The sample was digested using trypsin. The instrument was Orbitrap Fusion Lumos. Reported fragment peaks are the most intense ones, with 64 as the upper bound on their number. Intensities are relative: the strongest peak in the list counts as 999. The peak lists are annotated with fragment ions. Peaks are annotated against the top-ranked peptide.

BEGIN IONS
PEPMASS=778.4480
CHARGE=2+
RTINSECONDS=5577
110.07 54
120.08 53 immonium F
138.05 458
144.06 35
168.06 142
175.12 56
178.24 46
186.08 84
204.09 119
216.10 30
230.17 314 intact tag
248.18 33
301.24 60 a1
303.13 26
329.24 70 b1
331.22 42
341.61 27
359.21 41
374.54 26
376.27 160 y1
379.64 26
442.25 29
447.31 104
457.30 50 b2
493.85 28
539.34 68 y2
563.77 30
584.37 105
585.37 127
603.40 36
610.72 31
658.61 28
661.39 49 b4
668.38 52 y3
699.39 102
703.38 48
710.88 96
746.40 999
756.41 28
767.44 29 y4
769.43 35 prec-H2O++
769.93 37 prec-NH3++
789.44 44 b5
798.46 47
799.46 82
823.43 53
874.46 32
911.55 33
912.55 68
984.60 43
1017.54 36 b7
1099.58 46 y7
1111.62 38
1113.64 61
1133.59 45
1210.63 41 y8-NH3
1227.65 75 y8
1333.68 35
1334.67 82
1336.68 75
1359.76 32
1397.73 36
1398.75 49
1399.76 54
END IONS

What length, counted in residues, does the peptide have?
Residue count: 9.

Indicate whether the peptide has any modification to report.
Yes. Reportable: a TMT 6/10/11-plex tag on the N-terminus and a TMT 6/10/11-plex tag on K9.

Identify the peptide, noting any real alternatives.
[TMT6plex]-VQGFQVEYK[TMT6plex]
Certainty: secure

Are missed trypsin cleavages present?
No, none.